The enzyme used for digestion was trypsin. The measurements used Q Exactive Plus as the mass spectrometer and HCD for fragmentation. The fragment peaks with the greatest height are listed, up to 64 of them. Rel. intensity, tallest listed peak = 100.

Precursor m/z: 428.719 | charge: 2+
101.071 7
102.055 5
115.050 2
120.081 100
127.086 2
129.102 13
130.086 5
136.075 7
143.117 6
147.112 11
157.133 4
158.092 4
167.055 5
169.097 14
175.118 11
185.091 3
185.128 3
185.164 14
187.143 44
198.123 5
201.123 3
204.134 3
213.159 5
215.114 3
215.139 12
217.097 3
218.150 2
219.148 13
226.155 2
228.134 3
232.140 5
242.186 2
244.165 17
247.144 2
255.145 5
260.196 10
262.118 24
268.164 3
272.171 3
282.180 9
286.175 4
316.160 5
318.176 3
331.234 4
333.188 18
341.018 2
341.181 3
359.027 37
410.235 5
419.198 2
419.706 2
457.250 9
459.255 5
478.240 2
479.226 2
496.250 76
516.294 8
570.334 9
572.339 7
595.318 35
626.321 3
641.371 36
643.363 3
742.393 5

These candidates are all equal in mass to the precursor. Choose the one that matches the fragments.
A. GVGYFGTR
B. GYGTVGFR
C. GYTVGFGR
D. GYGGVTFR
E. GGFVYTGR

Option E: GGFVYTGR. How many b and y ions does each candidate match? 2 for A, 1 for B, 2 for C, 1 for D and 8 for E.

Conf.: confident, 99%
Peak assignments: [(175.12, "y1 +R"), (232.14, "y2 +G"), (333.19, "y3 +T"), (496.25, "y4 +Y"), (595.32, "y5 +V"), (742.39, "y6 +F"), (115.05, "b2 +GG"), (262.12, "b3 +F"), (158.09, "y1-NH3"), (215.11, "y2-NH3"), (316.16, "y3-NH3"), (478.24, "y4-H2O"), (479.23, "y4-NH3"), (219.15, "FV-CO internal"), (247.14, "FV internal"), (120.08, "Imm-F"), (136.08, "Imm-Y")]